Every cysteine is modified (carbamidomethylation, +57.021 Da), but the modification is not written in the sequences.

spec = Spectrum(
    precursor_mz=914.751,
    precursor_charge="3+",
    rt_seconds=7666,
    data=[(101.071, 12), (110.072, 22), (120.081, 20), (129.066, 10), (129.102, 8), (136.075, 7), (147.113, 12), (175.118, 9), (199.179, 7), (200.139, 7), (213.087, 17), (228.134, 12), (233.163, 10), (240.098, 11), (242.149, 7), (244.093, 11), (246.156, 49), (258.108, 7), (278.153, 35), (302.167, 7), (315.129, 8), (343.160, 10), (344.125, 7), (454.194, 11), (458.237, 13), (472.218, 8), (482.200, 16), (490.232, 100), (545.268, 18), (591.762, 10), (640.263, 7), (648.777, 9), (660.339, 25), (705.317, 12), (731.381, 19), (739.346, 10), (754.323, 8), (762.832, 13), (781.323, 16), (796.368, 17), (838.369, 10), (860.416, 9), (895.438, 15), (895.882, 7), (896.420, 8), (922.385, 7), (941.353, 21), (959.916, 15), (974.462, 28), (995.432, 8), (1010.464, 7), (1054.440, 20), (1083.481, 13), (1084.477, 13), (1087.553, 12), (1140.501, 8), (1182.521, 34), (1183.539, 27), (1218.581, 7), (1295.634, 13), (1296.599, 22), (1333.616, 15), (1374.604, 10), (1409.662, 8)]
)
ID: DGTAHPAMCLQNLDMLNEAGLPDMK (confidence 0.99)
PTMs: only the fixed ones
Formula: C113H184N32O39S4
Matched intensity: 62%
Organism: Mus musculus
Matched peaks: 490.232 [y4], 278.153 [y2], 1182.521 [b11], 974.462 [y9], 660.339 [y6], 110.072 [Imm-H], 941.353 [b9], 1054.440 [b10], 731.381 [y7], 213.087 [internal-PD], 482.200 [b5], 781.323 [b8], 1333.616 [y12], 762.832 [b14++], 228.134 [internal-NL], 101.071 [Imm-Q], 705.317 [b13++], 147.113 [y1], 1087.553 [y10], 244.093 [internal-NE], 240.098 [internal-EAG-H2O], 591.762 [b11++], 129.066 [internal-AG], 343.160 [internal-NLD], 860.416 [y8], 648.777 [b12++], 129.102 [y1-H2O], 472.218 [y4-H2O], 315.129 [internal-NEA], 754.323 [b14-NH3++], 258.108 [internal-EAG], 1218.581 [y11], 344.125 [internal-PDM], 302.167 [y5++], 200.139 [internal-NL-CO], 242.149 [internal-LQ], 640.263 [b12-NH3++]

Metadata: The sample was taken from Mus musculus. Experimental condition: genotype: wild type; material: kidney; extract: integral membrane fraction (carbonate-extracted); time: adult. Digestion: trypsin.